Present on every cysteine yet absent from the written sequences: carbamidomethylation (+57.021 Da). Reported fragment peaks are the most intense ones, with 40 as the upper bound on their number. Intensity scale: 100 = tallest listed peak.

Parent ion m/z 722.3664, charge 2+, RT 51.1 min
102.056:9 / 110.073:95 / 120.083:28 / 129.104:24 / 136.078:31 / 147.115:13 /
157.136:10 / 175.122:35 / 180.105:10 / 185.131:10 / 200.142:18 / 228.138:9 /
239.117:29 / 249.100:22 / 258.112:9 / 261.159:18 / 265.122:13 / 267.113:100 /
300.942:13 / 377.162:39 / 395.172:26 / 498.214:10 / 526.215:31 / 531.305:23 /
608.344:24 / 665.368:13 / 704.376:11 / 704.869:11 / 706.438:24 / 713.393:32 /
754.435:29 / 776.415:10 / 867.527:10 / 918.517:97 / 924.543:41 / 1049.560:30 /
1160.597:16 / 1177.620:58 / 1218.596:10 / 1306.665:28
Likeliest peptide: HEQMPDVLAFTR
ID confidence: firm
Formula: C63H98N18O19S
Intensity explained: 65%
Cleavages seen: 6 of 11
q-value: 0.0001
Peak identities: 175.122 = y1 | 706.438 = y6 | 918.517 = y8 | 1049.560 = y9 | 1177.620 = y10 | 1306.665 = y11 | 267.113 = b2 | 395.172 = b3 | 526.215 = b4 | 1160.597 = y10-NH3 | 249.100 = b2-H2O | 377.162 = b3-H2O | 239.117 = a2 | 157.136 = LA-CO internal | 185.131 = LA internal | 258.112 = EQ internal | 102.056 = Imm-E | 110.073 = Imm-H | 120.083 = Imm-F

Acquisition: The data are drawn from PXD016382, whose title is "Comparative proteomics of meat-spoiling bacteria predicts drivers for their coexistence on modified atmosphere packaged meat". Sample details: material: bacterial cells; medium: meat simulation medium; time: exponential growth phase. Enzymatic digestion was performed using trypsin. Fragment spectra were generated by HCD and measured on Q Exactive HF-X.